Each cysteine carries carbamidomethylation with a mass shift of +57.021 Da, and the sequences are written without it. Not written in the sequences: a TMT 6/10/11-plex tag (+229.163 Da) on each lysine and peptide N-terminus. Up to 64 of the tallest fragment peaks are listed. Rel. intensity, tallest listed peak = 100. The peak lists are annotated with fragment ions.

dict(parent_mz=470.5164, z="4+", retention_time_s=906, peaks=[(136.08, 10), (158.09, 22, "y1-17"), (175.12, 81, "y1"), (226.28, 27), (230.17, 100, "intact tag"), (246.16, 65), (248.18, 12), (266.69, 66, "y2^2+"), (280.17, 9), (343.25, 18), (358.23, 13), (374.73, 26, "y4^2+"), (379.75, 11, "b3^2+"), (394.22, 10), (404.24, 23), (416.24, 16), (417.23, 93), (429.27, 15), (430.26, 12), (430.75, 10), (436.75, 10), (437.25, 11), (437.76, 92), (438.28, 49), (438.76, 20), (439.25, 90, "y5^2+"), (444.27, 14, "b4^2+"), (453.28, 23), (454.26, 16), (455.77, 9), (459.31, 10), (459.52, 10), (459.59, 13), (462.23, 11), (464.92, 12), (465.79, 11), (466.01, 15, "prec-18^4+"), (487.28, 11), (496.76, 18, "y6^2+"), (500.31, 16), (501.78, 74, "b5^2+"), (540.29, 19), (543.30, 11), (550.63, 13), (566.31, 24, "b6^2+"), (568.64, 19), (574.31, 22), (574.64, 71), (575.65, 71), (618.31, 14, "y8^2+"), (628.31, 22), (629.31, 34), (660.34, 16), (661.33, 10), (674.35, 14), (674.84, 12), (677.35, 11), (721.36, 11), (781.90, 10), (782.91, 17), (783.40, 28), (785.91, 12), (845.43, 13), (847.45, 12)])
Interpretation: GKNEN(deam)ESEKR, probability 0.99
Precursor mass error: -2.7 ppm
Explained intensity: 33%
Measured neutral mass: 1878.036 Da
Residues whose order the peaks leave open: G1-K2, S7-E8

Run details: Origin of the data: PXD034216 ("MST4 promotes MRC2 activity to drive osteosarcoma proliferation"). The sample was taken from Homo sapiens. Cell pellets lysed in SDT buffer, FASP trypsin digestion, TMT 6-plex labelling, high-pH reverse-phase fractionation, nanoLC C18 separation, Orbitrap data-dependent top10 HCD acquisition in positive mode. Recorded for this sample: strain: SaOS-2; material: osteosarcoma cells; tmt mix: MST4 overexpression and empty vector control, three replicates each. The sample was digested using trypsin. The spectra come from Orbitrap Fusion, and fragmentation was by HCD.